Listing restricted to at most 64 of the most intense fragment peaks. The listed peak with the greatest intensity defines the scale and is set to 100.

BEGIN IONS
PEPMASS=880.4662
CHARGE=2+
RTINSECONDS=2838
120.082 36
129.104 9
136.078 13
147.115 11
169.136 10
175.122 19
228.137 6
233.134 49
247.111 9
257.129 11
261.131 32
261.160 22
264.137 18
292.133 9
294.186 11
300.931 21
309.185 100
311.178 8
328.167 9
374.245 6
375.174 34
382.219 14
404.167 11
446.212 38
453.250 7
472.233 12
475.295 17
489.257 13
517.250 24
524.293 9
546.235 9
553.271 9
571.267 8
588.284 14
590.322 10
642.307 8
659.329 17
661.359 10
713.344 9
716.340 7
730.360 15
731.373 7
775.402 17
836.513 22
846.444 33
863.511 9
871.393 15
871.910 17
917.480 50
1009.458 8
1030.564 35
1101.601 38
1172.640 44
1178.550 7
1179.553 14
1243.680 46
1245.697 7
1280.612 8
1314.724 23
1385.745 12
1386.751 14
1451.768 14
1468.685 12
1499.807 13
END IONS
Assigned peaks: {"129.104": "y1-H2O", "147.115": "y1", "228.137": "internal IN", "233.134": "a2", "257.129": "internal NAA", "261.131": "b2", "261.160": "y2", "328.167": "internal NAAA", "374.245": "y3", "375.174": "b3", "446.212": "b4", "453.250": "b5-CH4SO", "475.295": "y4", "489.257": "a5", "517.250": "b5", "524.293": "b6-CH4SO", "571.267": "b6-NH3", "588.284": "b6", "590.322": "y5", "642.307": "b7-NH3", "659.329": "b7", "661.359": "y6", "713.344": "b8-NH3", "730.360": "b8", "775.402": "y7", "846.444": "y8", "917.480": "y9", "1030.564": "y10", "1101.601": "y11", "1172.640": "y12", "1243.680": "y13", "1314.724": "y14", "1385.745": "y15", "1386.751": "y15 M+1", "1499.807": "y16"}
Top candidate: M(ox)INAAAAALAANADTINK
Assignment confidence: 99%
Chemical formula: C73H126N22O26S
Error: +13.9 ppm
Matched intensity: 61%
Bond coverage: 16 of 17
Measured neutral mass: 1758.918 Da

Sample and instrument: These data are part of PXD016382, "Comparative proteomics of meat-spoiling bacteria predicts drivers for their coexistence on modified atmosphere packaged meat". Protein digestion was performed with trypsin. Run on Q Exactive HF-X, fragmented with HCD.